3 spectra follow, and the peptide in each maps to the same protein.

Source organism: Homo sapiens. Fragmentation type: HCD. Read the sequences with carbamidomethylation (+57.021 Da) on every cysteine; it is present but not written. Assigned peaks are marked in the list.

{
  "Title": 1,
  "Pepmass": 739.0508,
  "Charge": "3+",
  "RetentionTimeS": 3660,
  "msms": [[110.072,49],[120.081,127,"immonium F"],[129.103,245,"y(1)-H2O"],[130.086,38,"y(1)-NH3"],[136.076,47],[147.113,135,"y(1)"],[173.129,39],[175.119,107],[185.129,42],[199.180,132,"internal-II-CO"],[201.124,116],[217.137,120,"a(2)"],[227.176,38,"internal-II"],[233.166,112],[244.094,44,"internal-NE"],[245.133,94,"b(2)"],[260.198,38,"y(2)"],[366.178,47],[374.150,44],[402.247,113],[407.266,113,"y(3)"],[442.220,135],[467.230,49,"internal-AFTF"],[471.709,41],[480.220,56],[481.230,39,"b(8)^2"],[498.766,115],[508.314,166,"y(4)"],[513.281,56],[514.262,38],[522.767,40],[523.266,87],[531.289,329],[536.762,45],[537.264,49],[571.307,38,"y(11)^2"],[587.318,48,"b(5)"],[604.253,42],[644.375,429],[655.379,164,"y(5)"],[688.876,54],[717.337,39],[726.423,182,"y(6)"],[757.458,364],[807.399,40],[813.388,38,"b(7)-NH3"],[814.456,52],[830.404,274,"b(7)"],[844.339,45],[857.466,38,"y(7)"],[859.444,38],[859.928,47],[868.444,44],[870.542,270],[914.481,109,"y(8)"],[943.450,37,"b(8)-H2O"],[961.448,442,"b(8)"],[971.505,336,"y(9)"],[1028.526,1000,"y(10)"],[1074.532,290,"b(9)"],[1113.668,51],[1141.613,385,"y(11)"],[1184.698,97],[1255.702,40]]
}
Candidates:
1) MLDKVNEMIIGGGMAFTFLK [99%]

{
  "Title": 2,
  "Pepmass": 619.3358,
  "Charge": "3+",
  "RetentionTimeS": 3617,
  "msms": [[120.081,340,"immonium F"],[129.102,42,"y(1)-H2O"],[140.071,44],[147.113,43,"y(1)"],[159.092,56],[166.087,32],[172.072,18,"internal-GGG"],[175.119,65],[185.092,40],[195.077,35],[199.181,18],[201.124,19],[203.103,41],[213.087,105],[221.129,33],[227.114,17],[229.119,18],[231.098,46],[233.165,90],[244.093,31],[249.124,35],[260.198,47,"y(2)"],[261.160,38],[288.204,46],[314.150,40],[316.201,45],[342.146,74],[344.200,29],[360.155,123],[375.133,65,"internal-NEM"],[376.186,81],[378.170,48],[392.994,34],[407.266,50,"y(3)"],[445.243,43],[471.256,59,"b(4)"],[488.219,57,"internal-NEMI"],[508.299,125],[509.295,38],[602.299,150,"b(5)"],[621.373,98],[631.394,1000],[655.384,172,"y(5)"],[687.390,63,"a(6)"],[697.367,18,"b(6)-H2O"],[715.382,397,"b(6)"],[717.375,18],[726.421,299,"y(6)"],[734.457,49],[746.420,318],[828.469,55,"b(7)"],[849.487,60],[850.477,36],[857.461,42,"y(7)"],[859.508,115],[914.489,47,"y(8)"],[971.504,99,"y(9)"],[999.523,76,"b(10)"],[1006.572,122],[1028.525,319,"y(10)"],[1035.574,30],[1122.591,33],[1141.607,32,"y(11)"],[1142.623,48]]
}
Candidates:
1) KVNEMIIGGGMAFTFLK [99%]

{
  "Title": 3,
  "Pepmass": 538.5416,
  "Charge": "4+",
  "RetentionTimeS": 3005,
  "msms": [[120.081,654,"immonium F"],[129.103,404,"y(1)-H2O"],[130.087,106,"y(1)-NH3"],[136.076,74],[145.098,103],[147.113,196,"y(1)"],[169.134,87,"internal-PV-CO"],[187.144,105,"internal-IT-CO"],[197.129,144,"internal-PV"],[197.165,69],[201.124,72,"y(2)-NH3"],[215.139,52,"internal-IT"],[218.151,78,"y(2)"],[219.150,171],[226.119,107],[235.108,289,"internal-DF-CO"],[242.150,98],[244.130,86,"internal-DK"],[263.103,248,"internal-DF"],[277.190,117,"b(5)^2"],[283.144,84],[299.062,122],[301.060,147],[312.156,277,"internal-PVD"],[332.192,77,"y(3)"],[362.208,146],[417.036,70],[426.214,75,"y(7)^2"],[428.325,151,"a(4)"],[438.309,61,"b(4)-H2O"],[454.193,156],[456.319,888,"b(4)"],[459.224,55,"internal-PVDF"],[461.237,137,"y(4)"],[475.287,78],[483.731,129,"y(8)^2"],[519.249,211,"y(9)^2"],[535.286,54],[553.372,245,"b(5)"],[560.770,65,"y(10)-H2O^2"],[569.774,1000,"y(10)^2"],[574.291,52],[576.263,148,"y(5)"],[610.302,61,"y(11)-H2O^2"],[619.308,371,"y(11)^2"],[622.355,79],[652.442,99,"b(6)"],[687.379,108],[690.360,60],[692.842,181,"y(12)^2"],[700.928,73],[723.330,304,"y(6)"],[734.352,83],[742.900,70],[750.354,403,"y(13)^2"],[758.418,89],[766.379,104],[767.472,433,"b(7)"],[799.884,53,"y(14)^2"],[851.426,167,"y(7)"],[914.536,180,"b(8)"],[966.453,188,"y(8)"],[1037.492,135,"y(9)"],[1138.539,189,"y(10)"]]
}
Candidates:
1) KITLPVDFVTADKFDENAK [99%]

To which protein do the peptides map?
Phosphoglycerate kinase 1 (PGK1, P00558).

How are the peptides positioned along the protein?
MLDKVNEMIIGGGMAFTFLK (227-246), KVNEMIIGGGMAFTFLK (230-246), KITLPVDFVTADKFDENAK (279-297).

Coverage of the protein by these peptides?
Of 417 residues, they cover 39 (9%).